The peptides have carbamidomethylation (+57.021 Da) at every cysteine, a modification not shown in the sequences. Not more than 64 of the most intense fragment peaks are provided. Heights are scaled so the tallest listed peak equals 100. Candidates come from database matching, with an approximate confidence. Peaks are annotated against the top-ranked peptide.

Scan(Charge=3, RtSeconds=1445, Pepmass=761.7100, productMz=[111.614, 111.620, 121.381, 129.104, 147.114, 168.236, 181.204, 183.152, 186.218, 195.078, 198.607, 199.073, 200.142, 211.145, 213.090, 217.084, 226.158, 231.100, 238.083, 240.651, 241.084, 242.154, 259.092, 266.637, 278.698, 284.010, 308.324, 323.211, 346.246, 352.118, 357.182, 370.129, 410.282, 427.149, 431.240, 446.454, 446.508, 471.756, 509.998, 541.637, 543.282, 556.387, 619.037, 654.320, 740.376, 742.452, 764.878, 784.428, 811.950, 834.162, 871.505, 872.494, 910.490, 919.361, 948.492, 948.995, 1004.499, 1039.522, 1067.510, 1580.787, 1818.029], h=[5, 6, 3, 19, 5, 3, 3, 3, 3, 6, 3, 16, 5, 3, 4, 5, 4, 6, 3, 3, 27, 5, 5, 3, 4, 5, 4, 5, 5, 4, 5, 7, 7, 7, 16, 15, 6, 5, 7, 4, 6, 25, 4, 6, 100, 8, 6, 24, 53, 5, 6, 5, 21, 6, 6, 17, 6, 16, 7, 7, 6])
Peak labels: {"y1": 147.114, "y3": 346.246, "y5": 556.387, "y5++": 278.698, "y7": 742.452, "y8": 871.505, "y15++": 811.950, "y18++": 948.492, "b2": 259.092, "y1-H2O": 129.104, "y19-NH3++": 1004.499, "b2-H2O": 241.084, "b3-H2O": 370.129, "b4-H2O": 427.149, "a2": 231.100, "internal PPK": 323.211, "internal PIAK": 410.282}
Candidate: EEEGSEPPKAETQEGEPIAKK [fairly high, 90%]
Elemental formula: C96H155N25O39 | Error: +7.3 ppm | Intensity explained: 34% | Cleavages seen: 8 of 20 | Protein: Peptidyl-prolyl cis-trans isomerase E (PPIE, Q9UNP9) | Location: 115-135 | Measured neutral mass: 2282.108 Da | Residues whose order the peaks leave open: G4-E6, P7-Q13, G15-E16, P17-I18, A19-K20

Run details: Organism: Homo sapiens. Enzymatic digestion was performed using trypsin. Fragmentation by HCD.